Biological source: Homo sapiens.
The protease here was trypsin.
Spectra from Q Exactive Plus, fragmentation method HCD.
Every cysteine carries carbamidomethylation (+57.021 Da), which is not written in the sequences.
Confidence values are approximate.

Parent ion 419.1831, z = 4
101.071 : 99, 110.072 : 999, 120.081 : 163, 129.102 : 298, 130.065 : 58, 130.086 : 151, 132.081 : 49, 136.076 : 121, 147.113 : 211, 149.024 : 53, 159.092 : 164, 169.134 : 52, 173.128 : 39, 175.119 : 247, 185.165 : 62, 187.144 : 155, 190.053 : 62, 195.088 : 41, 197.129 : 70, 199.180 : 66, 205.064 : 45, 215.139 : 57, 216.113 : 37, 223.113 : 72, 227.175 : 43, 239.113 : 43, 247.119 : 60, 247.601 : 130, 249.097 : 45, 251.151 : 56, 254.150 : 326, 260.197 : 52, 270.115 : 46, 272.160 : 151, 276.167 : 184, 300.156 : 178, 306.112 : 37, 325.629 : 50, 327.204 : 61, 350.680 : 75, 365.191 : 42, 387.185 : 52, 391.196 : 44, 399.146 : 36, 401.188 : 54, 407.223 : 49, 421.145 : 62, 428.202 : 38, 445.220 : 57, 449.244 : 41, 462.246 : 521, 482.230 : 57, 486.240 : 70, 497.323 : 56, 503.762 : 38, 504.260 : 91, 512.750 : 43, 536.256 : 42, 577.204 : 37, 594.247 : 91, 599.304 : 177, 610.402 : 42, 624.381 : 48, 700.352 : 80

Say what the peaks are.
y1 at 175.119, y2 at 276.167, y3 at 462.246, y4 at 599.304, y4^2 at 300.156, y5 at 700.352, y5^2 at 350.680, y6^2 at 407.223, y3-NH3 at 445.220, y3-NH3^2 at 223.113, y8-NH3^2 at 536.256, LT-CO internal at 187.144, GH internal at 195.088, LT-H2O internal at 197.129, LT internal at 215.139, TH internal at 239.113, imm. Q at 101.071, imm. H at 110.072, imm. W at 159.092

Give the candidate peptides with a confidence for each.
M[Oxidation]EDGHQM[Oxidation]LTHWTR
Probability: 0.99